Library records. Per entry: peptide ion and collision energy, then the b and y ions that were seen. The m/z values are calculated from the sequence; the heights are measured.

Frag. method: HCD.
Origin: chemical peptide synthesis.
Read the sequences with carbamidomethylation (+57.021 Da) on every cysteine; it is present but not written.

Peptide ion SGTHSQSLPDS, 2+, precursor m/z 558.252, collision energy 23
mz = 221.077; height = 1; annotation = y2
mz = 318.130; height = 100; annotation = y3
mz = 383.167; height = 1; annotation = b4
mz = 399.691; height = 2; annotation = b8^2
mz = 431.214; height = 2; annotation = y4
mz = 448.217; height = 4; annotation = b9^2
mz = 470.199; height = 1; annotation = b5
mz = 505.731; height = 5; annotation = b10^2
mz = 598.258; height = 3; annotation = b6
mz = 685.290; height = 5; annotation = b7
mz = 733.336; height = 1; annotation = y7
mz = 798.374; height = 86; annotation = b8
mz = 1010.454; height = 2; annotation = b10

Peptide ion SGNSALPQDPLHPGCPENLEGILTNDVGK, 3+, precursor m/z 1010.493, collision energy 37
mz = 145.061; height = 30; annotation = b2
mz = 147.113; height = 48; annotation = y1
mz = 204.134; height = 89; annotation = y2
mz = 259.104; height = 91; annotation = b3
mz = 303.203; height = 100; annotation = y3
mz = 346.136; height = 44; annotation = b4
mz = 417.173; height = 89; annotation = b5
mz = 418.230; height = 54; annotation = y4
mz = 523.280; height = 34; annotation = y10^2
mz = 530.257; height = 31; annotation = b6
mz = 532.273; height = 58; annotation = y5
mz = 633.320; height = 89; annotation = y6
mz = 746.404; height = 85; annotation = y7
mz = 859.488; height = 13; annotation = y8
mz = 906.943; height = 12; annotation = y17^2
mz = 916.510; height = 58; annotation = y9
mz = 975.473; height = 11; annotation = y18^2
mz = 1045.552; height = 25; annotation = y10
mz = 1080.532; height = 27; annotation = b11
mz = 1080.541; height = 27; annotation = y20^2
mz = 1250.610; height = 20; annotation = y23^2
mz = 1272.679; height = 13; annotation = y12
mz = 1498.775; height = 26; annotation = y14
mz = 1812.880; height = 33; annotation = y17

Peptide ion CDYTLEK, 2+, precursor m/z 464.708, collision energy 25
mz = 147.113; height = 41; annotation = y1
mz = 276.065; height = 56; annotation = b2
mz = 276.155; height = 31; annotation = y2
mz = 327.179; height = 5; annotation = y5^2
mz = 384.692; height = 1; annotation = y6^2
mz = 389.239; height = 29; annotation = y3
mz = 439.128; height = 15; annotation = b3
mz = 490.287; height = 54; annotation = y4
mz = 540.176; height = 11; annotation = b4
mz = 653.350; height = 100; annotation = y5
mz = 768.377; height = 54; annotation = y6
mz = 782.303; height = 5; annotation = b6

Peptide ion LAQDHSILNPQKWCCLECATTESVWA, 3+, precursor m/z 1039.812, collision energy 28
mz = 185.128; height = 3; annotation = b2
mz = 276.134; height = 100; annotation = y2
mz = 375.203; height = 3; annotation = y3
mz = 496.762; height = 2; annotation = b9^2
mz = 565.273; height = 9; annotation = b5
mz = 609.317; height = 3; annotation = b11^2
mz = 652.305; height = 13; annotation = b6
mz = 765.389; height = 20; annotation = b7
mz = 766.404; height = 13; annotation = b13^2
mz = 793.373; height = 2; annotation = y7
mz = 846.420; height = 5; annotation = b14^2
mz = 878.473; height = 31; annotation = b8
mz = 926.435; height = 3; annotation = b15^2
mz = 982.977; height = 7; annotation = b16^2
mz = 992.516; height = 63; annotation = b9
mz = 1047.498; height = 14; annotation = b17^2
mz = 1089.569; height = 3; annotation = b10
mz = 1127.514; height = 7; annotation = b18^2
mz = 1163.032; height = 8; annotation = b19^2
mz = 1213.556; height = 5; annotation = b20^2
mz = 1217.627; height = 11; annotation = b11
mz = 1233.566; height = 3; annotation = y20^2
mz = 1264.080; height = 3; annotation = b21^2
mz = 1372.117; height = 3; annotation = b23^2

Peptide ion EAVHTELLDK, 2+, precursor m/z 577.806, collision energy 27
mz = 147.113; height = 50; annotation = y1
mz = 201.087; height = 52; annotation = b2
mz = 262.140; height = 52; annotation = y2
mz = 300.155; height = 13; annotation = b3
mz = 375.224; height = 10; annotation = y3
mz = 428.232; height = 100; annotation = y7^2
mz = 437.214; height = 23; annotation = b4
mz = 477.766; height = 67; annotation = y8^2
mz = 488.308; height = 16; annotation = y4
mz = 513.285; height = 45; annotation = y9^2
mz = 538.262; height = 13; annotation = b5
mz = 617.350; height = 17; annotation = y5
mz = 667.305; height = 14; annotation = b6
mz = 718.398; height = 76; annotation = y6
mz = 780.389; height = 30; annotation = b7
mz = 855.457; height = 68; annotation = y7
mz = 893.473; height = 19; annotation = b8
mz = 954.525; height = 15; annotation = y8
mz = 1008.500; height = 27; annotation = b9

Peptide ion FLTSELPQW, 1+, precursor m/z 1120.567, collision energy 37
mz = 205.097; height = 15; annotation = y1
mz = 261.160; height = 97; annotation = b2
mz = 333.156; height = 41; annotation = y2
mz = 362.207; height = 32; annotation = b3
mz = 430.208; height = 100; annotation = y3
mz = 449.239; height = 9; annotation = b4
mz = 543.293; height = 8; annotation = y4
mz = 578.282; height = 9; annotation = b5
mz = 691.366; height = 3; annotation = b6

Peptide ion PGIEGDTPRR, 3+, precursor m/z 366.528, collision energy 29
mz = 155.081; height = 20; annotation = b2
mz = 175.119; height = 20; annotation = y1
mz = 214.640; height = 4; annotation = y3^2
mz = 265.164; height = 68; annotation = y4^2
mz = 268.166; height = 3; annotation = b3
mz = 322.677; height = 1; annotation = y5^2
mz = 351.188; height = 23; annotation = y6^2
mz = 397.208; height = 2; annotation = b4
mz = 415.709; height = 24; annotation = y7^2
mz = 428.273; height = 3; annotation = y3
mz = 472.251; height = 17; annotation = y8^2
mz = 500.762; height = 100; annotation = y9^2
mz = 529.320; height = 7; annotation = y4
mz = 569.257; height = 3; annotation = b6
mz = 701.369; height = 7; annotation = y6
mz = 830.411; height = 6; annotation = y7

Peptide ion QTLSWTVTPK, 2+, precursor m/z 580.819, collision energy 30
mz = 147.113; height = 16; annotation = y1
mz = 230.114; height = 21; annotation = b2
mz = 244.166; height = 100; annotation = y2
mz = 343.198; height = 5; annotation = b3
mz = 345.213; height = 49; annotation = y3
mz = 366.208; height = 2; annotation = y6^2
mz = 409.724; height = 3; annotation = y7^2
mz = 430.230; height = 2; annotation = b4
mz = 444.282; height = 12; annotation = y4
mz = 466.266; height = 1; annotation = y8^2
mz = 545.329; height = 80; annotation = y5
mz = 731.409; height = 61; annotation = y6
mz = 818.441; height = 87; annotation = y7
mz = 931.525; height = 55; annotation = y8
mz = 1032.572; height = 13; annotation = y9

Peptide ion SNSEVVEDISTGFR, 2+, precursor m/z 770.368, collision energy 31
mz = 175.119; height = 15; annotation = y1
mz = 202.082; height = 29; annotation = b2
mz = 418.157; height = 15; annotation = b4
mz = 517.225; height = 10; annotation = b5
mz = 567.289; height = 32; annotation = y5
mz = 680.373; height = 27; annotation = y6
mz = 795.400; height = 33; annotation = y7
mz = 924.442; height = 72; annotation = y8
mz = 1023.511; height = 100; annotation = y9
mz = 1122.579; height = 46; annotation = y10
mz = 1338.654; height = 14; annotation = y12

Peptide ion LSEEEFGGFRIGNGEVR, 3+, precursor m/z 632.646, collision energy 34
mz = 175.119; height = 19; annotation = y1
mz = 201.123; height = 16; annotation = b2
mz = 274.187; height = 41; annotation = y2
mz = 330.166; height = 2; annotation = b3
mz = 450.754; height = 2; annotation = y8^2
mz = 459.209; height = 2; annotation = b4
mz = 460.251; height = 2; annotation = y4
mz = 524.288; height = 3; annotation = y9^2
mz = 552.799; height = 10; annotation = y10^2
mz = 574.294; height = 2; annotation = y5
mz = 581.310; height = 45; annotation = y11^2
mz = 588.251; height = 1; annotation = b5
mz = 631.316; height = 11; annotation = y6
mz = 654.844; height = 64; annotation = y12^2
mz = 719.365; height = 50; annotation = y13^2
mz = 744.400; height = 8; annotation = y7
mz = 783.887; height = 53; annotation = y14^2
mz = 848.408; height = 61; annotation = y15^2
mz = 891.924; height = 100; annotation = y16^2
mz = 1152.532; height = 1; annotation = b10
mz = 1265.616; height = 1; annotation = b11

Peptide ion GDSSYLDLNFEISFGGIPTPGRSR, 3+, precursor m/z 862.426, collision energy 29
mz = 173.056; height = 5; annotation = b2
mz = 175.119; height = 10; annotation = y1
mz = 260.088; height = 5; annotation = b3
mz = 347.120; height = 3; annotation = b4
mz = 510.183; height = 5; annotation = b5
mz = 616.331; height = 8; annotation = y12^2
mz = 623.267; height = 3; annotation = b6
mz = 672.873; height = 11; annotation = y13^2
mz = 673.374; height = 8; annotation = y6
mz = 737.394; height = 13; annotation = y14^2
mz = 770.427; height = 5; annotation = y7
mz = 810.928; height = 23; annotation = y15^2
mz = 867.950; height = 40; annotation = y16^2
mz = 924.492; height = 53; annotation = y17^2
mz = 982.005; height = 99; annotation = y18^2
mz = 1038.547; height = 100; annotation = y19^2
mz = 1120.079; height = 34; annotation = y20^2
mz = 1163.595; height = 19; annotation = y21^2
mz = 1207.111; height = 7; annotation = y22^2
mz = 1231.654; height = 4; annotation = y12

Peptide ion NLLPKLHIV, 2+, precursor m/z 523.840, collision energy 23
mz = 118.086; height = 9; annotation = y1
mz = 228.134; height = 46; annotation = b2
mz = 231.170; height = 10; annotation = y2
mz = 341.218; height = 38; annotation = b3
mz = 353.734; height = 2; annotation = y6^2
mz = 368.229; height = 2; annotation = y3
mz = 408.758; height = 17; annotation = b7^2
mz = 410.276; height = 17; annotation = y7^2
mz = 465.300; height = 21; annotation = b8^2
mz = 466.818; height = 5; annotation = y8^2
mz = 706.461; height = 100; annotation = y6
mz = 816.509; height = 14; annotation = b7
mz = 819.545; height = 29; annotation = y7

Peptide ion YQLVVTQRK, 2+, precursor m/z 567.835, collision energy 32
mz = 147.113; height = 3; annotation = y1
mz = 266.664; height = 1; annotation = y4^2
mz = 292.129; height = 100; annotation = b2
mz = 303.214; height = 2; annotation = y2
mz = 316.198; height = 3; annotation = y5^2
mz = 365.732; height = 2; annotation = y6^2
mz = 405.213; height = 33; annotation = b3
mz = 422.274; height = 12; annotation = y7^2
mz = 431.272; height = 5; annotation = y3
mz = 486.303; height = 8; annotation = y8^2
mz = 504.282; height = 7; annotation = b4
mz = 532.320; height = 29; annotation = y4
mz = 603.350; height = 2; annotation = b5
mz = 631.389; height = 60; annotation = y5
mz = 730.457; height = 58; annotation = y6
mz = 843.541; height = 90; annotation = y7
mz = 971.600; height = 3; annotation = y8
mz = 988.557; height = 1; annotation = b8

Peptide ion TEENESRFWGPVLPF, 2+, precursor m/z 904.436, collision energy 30
mz = 166.086; height = 1; annotation = y1
mz = 231.098; height = 5; annotation = b2
mz = 263.139; height = 100; annotation = y2
mz = 360.140; height = 2; annotation = b3
mz = 376.223; height = 9; annotation = y3
mz = 474.183; height = 1; annotation = b4
mz = 497.217; height = 1; annotation = b8^2
mz = 572.344; height = 1; annotation = y5
mz = 603.226; height = 1; annotation = b5
mz = 618.768; height = 4; annotation = b10^2
mz = 629.366; height = 1; annotation = y6
mz = 667.294; height = 10; annotation = b11^2
mz = 716.828; height = 1; annotation = b12^2
mz = 773.370; height = 1; annotation = b13^2
mz = 815.445; height = 1; annotation = y7
mz = 846.359; height = 3; annotation = b7
mz = 993.427; height = 3; annotation = b8
mz = 1179.506; height = 7; annotation = b9
mz = 1205.647; height = 1; annotation = y10
mz = 1236.528; height = 9; annotation = b10
mz = 1333.581; height = 1; annotation = b11
mz = 1432.649; height = 8; annotation = b12
mz = 1448.732; height = 1; annotation = y12
mz = 1545.733; height = 17; annotation = b13
mz = 1577.775; height = 1; annotation = y13